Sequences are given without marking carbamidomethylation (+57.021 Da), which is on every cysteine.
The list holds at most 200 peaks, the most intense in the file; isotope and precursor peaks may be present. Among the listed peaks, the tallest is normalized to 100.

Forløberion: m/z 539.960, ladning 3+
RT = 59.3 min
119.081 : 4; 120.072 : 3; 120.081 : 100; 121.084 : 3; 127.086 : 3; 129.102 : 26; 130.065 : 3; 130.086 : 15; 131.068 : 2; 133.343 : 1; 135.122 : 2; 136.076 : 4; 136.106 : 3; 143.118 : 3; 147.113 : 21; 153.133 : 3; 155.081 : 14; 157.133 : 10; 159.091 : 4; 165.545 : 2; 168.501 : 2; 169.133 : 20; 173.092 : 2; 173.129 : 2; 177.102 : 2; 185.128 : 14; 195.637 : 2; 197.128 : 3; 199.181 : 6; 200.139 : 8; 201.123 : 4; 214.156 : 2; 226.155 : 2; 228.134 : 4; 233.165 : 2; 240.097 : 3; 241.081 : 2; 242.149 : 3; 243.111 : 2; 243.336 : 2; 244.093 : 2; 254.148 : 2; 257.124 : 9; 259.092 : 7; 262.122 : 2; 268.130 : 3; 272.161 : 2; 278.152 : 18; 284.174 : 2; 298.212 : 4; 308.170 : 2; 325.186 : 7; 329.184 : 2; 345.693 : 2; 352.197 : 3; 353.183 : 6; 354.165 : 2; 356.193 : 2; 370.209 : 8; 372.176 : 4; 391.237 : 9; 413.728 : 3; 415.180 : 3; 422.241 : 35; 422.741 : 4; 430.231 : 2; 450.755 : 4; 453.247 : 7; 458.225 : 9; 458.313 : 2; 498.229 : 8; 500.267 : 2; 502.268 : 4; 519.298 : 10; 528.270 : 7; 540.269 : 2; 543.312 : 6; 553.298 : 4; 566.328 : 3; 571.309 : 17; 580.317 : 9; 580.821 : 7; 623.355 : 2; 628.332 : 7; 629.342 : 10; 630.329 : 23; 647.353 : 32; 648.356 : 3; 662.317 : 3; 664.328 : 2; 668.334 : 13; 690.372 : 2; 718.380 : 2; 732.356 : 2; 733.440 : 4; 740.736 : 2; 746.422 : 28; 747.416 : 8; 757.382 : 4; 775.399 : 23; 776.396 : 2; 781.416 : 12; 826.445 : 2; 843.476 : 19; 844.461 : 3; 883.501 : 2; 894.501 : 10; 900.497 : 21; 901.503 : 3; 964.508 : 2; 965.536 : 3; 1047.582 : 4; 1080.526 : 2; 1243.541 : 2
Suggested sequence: AKEEIFGPVQQIMK, very strong
Intensity explained: 69%
Bond coverage: 12 of 13
Species: Homo sapiens
Neutral mass: 1616.858 Da
Annotated peaks:
120.081	imm F
121.084	imm F iso1
127.086	GP-CO internal
129.102	y(1)-H2O
130.086	y(1)-NH3
147.113	y(1)
155.081	GP internal
169.133	PV-CO internal
197.128	PV internal
200.139	b(2)
214.156	QI-CO internal
228.134	VQ internal
241.081	EE-H2O internal
242.149	QI internal
254.148	GPV internal
257.124	QQ internal
259.092	EE internal
278.152	y(2)
325.186	PVQ internal
329.184	b(3)
354.165	EEI-H2O internal
356.193	VQQ internal
370.209	QQI internal
372.176	EEI internal
391.237	y(3)
413.728	y(7)-NH3++
422.241	y(7)++
422.741	y(7)++ iso1
430.231	a(4)
450.755	y(8)++
453.247	PVQQ internal
458.225	b(4)
502.268	y(4)-NH3
519.298	y(4)
543.312	a(5)
553.298	b(5)-H2O
566.328	PVQQI internal
571.309	b(5)
630.329	y(5)-NH3
647.353	y(5)
648.356	y(5) iso1
718.380	b(6)
746.422	y(6)
757.382	b(7)-H2O
775.399	b(7)
776.396	b(7) iso1
826.445	y(7)-NH3
843.476	y(7)
900.497	y(8)
901.503	y(8) iso1

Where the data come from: The sample is from Homo sapiens. Sample details: strain: HCA2-hTert; material: primary fibroblasts; genotype: ATG7 knockout; treatment: heavy SILAC labeling (13C6 Arg, 13C6 Lys); time: 4 days of labeling; medium: SILAC MEM with 15% dialyzed FBS; setting: confluent quiescent culture. The fragments were produced by HCD.